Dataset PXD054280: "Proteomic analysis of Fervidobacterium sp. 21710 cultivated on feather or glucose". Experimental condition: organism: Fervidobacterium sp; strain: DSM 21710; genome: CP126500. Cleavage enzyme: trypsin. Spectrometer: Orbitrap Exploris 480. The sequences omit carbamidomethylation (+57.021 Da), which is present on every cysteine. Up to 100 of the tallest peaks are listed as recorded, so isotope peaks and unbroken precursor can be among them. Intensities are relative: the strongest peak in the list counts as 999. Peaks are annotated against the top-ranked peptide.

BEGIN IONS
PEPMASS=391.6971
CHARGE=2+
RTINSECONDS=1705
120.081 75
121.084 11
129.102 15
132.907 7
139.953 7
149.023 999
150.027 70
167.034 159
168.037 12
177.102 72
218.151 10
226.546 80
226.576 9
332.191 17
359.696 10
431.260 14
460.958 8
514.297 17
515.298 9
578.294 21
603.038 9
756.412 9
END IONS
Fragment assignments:
218.151: y2
332.191: y3
431.260: y4
578.294: y5
129.102: y1-H2O
514.297: y5-CH4SO
177.102: a2
359.696: precursor-CH4SO(2+)
120.081: imm. F
121.084: imm. F+i
515.298: y5-CH4SO+i
Rank 1: GFM[Oxidation]VNAK
Match confidence: 90%
Mass error: +0.5 ppm
Intensity explained: 17%
Bonds covered: 4 of 6
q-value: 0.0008
Neutral mass: 781.380 Da
Peptide ends: one end was not made by the enzyme